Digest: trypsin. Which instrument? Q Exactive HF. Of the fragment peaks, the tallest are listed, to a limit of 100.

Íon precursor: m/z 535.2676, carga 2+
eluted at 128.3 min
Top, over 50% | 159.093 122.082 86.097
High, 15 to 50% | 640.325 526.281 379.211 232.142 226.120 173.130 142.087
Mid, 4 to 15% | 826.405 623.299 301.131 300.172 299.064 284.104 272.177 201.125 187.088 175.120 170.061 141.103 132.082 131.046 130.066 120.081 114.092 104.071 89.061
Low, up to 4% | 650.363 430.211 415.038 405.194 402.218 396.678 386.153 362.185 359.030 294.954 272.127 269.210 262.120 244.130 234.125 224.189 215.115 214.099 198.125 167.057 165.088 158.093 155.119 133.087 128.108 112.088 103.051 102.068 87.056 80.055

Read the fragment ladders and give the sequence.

Precursor record: m/z 535.2676 | charge 2+ | neutral mass 1068.521 Da.

Starting from water plus a proton (19.018), the y series reads from the C-terminus:
y1 175.120: +156.102 = R
y2 232.142: +57.022 = G
y3 379.211: +147.069 = F
y4 526.281: +147.070 = F
y5 640.325: +114.044 = N
y6 826.405: +186.080 = W
How far from the last y ion to MH+? 243.12 = possibly D + K, or R + S (order not shown)

b ions: N-terminus first, starting mass one proton (1.007):
b1 131.046: +130.039 = S with the terminal +43.01
b2 244.130: +113.084 = L/I
b3 430.211: +186.081 = W

The peptide assignment is [Carbamyl]-SLWNFFGR, for which the calculated mass is 1068.514 Da. These steps cannot tell L from I.

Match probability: 90%
Annotation:
- 159.093: Imm-W
- 86.097: Imm-L/I
- 640.325: y5
- 226.120: b2-H2O
- 526.281: y4
- 379.211: y3
- 232.142: y2
- 826.405: y6
- 175.120: y1
- 301.131: WN internal
- 120.081: Imm-F
- 623.299: y5-NH3
- 131.046: b1
- 272.177: LW-CO internal
- 300.172: LW internal
- 103.051: a1
- 244.130: b2
- 405.194: y6-NH3^2
- 158.093: y1-NH3
- 87.056: Imm-N
- 362.185: y3-NH3
- 215.115: y2-NH3
- 234.125: NF-CO internal
- 402.218: a3
- 262.120: NF internal
- 112.088: Imm-R-NH3
- 430.211: b3